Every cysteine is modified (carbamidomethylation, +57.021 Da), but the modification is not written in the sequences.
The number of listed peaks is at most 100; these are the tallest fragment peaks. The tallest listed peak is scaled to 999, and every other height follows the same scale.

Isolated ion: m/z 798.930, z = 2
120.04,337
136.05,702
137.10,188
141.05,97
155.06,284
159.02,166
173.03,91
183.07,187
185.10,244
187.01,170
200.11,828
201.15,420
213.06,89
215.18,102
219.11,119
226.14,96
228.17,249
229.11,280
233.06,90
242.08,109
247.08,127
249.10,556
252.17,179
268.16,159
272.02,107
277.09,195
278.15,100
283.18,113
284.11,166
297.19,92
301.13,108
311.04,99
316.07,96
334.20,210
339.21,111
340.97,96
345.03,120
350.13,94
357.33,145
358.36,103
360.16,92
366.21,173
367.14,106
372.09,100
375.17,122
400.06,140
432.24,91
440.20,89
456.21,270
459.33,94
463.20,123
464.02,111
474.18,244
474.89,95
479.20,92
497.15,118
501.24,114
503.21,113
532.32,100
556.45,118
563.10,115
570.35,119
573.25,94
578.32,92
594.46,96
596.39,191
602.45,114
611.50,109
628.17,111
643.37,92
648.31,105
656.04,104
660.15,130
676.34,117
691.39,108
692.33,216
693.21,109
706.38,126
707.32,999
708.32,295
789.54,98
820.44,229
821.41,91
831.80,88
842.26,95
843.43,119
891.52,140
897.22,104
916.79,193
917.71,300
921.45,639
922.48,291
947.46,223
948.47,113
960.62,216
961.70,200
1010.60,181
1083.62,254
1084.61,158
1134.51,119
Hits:
  LYGENVTIPMLNPK[+8.0142]	99%
Modified residues: a heavy SILAC label on K14; Molecular formula: C66[13C]6H117N15[15N]2O21S; Intensity explained: 31%; Backbone bonds with an ion: 10 of 13; Source protein: U3 small nucleolar RNA-associated protein 10 (UTP10, P42945); Position in protein: 604-617; Protein's organism: Saccharomyces cerevisiae; Precursor neutral mass: 1595.845 Da; Order taken from the database: L1-Y2, N5-V6, P9-M10
Assigned peaks:
* 707.32 = y6
* 136.05 = Imm-Y
* 921.45 = y8
* 249.10 = a2
* 708.32 = y6 isotope
* 922.48 = y8 isotope
* 155.06 = y1
* 820.44 = y7
* 334.20 = b3
* 277.09 = b2
* 252.17 = y2
* 366.21 = y3
* 463.20 = b4
* 1134.51 = y10
* 676.34 = b6
* 648.31 = a6
* 316.07 = b3-H2O
* 479.20 = y4
* 821.41 = y7 isotope

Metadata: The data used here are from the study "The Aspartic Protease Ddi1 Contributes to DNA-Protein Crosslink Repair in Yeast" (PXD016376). Organism of origin: Saccharomyces cerevisiae. Chromatin pellets in 8 M urea, reduced/alkylated, Benzonase plus LysC then trypsin digestion, C18 desalting; 50 cm C18 nano-LC (nLC1000) on Orbitrap Fusion, HCD/EThcD fragmentation, ion-trap MS/MS, SILAC quantification. Proteolysis was carried out with trypsin. MS instrument: Orbitrap Fusion | fragmentation: HCD. Fragment masses are of low resolution, good to about 0.5 m/z.